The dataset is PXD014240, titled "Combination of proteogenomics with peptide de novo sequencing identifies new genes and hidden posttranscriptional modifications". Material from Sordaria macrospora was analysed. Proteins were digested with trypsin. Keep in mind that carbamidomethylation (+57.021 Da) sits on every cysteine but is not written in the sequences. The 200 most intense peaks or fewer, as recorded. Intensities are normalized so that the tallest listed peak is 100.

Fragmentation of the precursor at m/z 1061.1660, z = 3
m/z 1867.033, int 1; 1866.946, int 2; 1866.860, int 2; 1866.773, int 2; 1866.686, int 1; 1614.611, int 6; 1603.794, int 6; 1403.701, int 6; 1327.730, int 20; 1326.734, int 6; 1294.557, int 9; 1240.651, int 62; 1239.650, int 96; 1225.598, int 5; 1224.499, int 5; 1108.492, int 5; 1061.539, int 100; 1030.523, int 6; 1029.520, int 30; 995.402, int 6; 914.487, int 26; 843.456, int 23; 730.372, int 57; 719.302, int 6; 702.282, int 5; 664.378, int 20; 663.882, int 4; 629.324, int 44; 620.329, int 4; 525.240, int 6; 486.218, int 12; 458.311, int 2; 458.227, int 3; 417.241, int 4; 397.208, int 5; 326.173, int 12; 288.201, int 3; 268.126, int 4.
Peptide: W(+3.99)EQDGVFEIDAPSTAEYPLDAITPDELR 0.35 / another sequence or form 0.65
Peak annotations: [(1239.65, "y11"), (1240.65, "y11 iso1"), (730.37, "y6"), (629.32, "y5"), (1029.52, "y9"), (914.49, "y8"), (843.46, "y7"), (326.17, "int(PLD)"), (486.22, "int(PSTAE)"), (1294.56, "b11"), (1030.52, "y9 iso1"), (719.30, "b6"), (995.40, "b8"), (397.21, "int(IDAP)"), (1108.49, "b9"), (702.28, "b6-NH3"), (620.33, "y11^2+"), (417.24, "y3"), (288.20, "y2")]